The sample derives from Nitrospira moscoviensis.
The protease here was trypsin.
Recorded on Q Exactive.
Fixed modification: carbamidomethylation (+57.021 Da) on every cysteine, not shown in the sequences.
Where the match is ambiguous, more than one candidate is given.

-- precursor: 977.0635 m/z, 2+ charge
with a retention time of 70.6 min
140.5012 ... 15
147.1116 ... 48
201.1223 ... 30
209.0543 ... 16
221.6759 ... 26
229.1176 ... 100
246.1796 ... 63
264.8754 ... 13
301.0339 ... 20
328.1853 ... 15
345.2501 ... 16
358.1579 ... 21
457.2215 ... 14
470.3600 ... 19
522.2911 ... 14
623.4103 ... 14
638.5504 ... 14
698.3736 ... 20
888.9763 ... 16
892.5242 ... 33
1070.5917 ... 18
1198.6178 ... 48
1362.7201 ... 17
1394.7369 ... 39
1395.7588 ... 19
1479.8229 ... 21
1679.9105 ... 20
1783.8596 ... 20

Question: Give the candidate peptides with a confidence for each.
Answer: VEVEEITLREPVITVVK
Conf.: 0.99
Lower-ranked matches: -

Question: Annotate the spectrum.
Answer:
  147.1116 y1+
  246.1796 y2+
  345.2501 y3+
  229.1176 b2+
  328.1853 b3+
  457.2215 b4+
  1198.6178 b10+
  1394.7369 b12+
  201.1223 a2+
  358.1579 int EVE

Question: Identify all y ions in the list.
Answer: y1, y2 and y3.

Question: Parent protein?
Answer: AsmA domain-containing protein (NITMOv2_0201, A0A0K2G6P0), residues 99 to 115.